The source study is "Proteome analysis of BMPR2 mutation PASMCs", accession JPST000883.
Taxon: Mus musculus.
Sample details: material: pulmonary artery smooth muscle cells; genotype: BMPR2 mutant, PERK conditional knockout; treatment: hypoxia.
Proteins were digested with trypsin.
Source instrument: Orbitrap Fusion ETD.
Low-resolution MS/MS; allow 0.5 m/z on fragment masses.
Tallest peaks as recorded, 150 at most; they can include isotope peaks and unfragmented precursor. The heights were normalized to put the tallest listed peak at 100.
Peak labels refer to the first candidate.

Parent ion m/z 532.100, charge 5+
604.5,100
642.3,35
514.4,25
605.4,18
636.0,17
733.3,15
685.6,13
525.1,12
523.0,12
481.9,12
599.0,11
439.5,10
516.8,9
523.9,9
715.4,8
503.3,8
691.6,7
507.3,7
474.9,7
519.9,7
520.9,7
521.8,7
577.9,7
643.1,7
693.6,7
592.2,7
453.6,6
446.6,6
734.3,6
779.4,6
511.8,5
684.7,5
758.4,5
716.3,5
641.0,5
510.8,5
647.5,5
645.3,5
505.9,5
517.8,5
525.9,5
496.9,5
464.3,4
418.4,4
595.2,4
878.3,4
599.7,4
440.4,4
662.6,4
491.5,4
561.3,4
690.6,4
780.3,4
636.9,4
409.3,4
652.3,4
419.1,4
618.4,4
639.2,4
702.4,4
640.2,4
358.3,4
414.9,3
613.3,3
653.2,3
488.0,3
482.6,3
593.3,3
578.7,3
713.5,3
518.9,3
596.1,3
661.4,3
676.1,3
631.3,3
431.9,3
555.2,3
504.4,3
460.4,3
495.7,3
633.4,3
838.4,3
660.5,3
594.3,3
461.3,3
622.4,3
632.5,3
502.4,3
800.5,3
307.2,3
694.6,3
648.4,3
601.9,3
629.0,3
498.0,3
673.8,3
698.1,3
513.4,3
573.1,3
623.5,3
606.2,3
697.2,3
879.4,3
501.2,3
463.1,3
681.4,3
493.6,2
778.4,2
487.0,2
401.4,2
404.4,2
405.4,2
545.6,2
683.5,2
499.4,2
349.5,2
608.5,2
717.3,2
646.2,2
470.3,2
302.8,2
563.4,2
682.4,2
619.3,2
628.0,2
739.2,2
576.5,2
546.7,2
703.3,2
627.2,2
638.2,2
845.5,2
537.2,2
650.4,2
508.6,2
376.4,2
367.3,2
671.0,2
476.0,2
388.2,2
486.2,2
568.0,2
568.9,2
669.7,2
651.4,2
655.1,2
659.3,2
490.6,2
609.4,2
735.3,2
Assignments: 503.3 -> y4 or b4; 523.0 -> b14^3; 604.5 -> y5 or b16^3; 642.3 -> b17^3; 715.4 -> y6-H2O; 733.3 -> y6; 734.3 -> y6 M+1
Peptide: VFKQPSKPEIVNKAPFLETDQLK
Probability: 0.90
PTMs: none; Monoisotopic mass: 2655.4636 Da; Explained intensity: 24%; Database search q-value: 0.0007; From protein: CD166 antigen (Alcam, Q61490)